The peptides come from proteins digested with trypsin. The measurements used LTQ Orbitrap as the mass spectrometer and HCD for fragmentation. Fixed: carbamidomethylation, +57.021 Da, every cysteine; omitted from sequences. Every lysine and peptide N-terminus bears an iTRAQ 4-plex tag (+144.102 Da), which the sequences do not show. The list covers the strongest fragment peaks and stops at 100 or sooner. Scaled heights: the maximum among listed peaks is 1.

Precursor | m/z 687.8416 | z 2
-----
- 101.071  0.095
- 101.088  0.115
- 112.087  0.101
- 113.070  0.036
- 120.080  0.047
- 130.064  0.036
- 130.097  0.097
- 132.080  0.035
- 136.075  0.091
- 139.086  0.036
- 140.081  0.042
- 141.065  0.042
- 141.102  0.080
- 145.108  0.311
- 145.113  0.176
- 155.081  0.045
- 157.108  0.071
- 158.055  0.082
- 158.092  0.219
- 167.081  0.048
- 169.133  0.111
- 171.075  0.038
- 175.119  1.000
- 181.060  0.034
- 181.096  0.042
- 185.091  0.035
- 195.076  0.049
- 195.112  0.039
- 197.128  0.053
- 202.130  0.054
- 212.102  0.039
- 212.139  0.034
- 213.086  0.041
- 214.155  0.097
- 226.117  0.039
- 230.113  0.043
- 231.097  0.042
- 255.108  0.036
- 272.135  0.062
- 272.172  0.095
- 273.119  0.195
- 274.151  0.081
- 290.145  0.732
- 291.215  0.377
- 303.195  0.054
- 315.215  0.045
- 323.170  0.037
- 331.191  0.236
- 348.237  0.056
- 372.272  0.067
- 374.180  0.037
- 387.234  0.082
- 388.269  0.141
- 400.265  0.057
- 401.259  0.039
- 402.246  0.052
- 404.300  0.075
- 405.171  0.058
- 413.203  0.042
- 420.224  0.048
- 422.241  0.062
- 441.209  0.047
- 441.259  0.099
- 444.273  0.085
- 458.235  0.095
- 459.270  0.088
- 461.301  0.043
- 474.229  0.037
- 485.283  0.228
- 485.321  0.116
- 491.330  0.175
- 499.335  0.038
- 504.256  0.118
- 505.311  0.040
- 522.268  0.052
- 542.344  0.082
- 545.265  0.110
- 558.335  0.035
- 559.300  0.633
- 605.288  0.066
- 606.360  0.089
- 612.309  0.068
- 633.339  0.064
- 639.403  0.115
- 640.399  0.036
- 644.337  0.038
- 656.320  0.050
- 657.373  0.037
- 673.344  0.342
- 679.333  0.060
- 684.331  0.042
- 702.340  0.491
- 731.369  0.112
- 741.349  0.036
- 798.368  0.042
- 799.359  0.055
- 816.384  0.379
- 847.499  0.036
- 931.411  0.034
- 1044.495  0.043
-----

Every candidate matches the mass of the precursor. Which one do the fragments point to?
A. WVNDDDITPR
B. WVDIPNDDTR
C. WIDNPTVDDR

C = WIDNPTVDDR.

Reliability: 0.99
Peak annotations: y1 at 175.119 | y2 at 290.145 | y3 at 405.171 | y5 at 605.288 | y6 at 702.340 | y7 at 816.384 | y8 at 931.411 | y9 at 1044.495 | b1 at 331.191 | b2 at 444.273 | b3 at 559.300 | b4 at 673.344 | y1-H2O at 157.108 | y1-NH3 at 158.092 | y2-H2O at 272.135 | y2-NH3 at 273.119 | y6-H2O at 684.331 | y7-H2O at 798.368 | y7-NH3 at 799.359 | b4-NH3 at 656.320 | a1 at 303.195 | prec-NH3^2 at 679.333 | int. NP at 212.102 | int. PTVD at 413.203 | immonium R-NH3 at 112.087 | intact tag at 145.108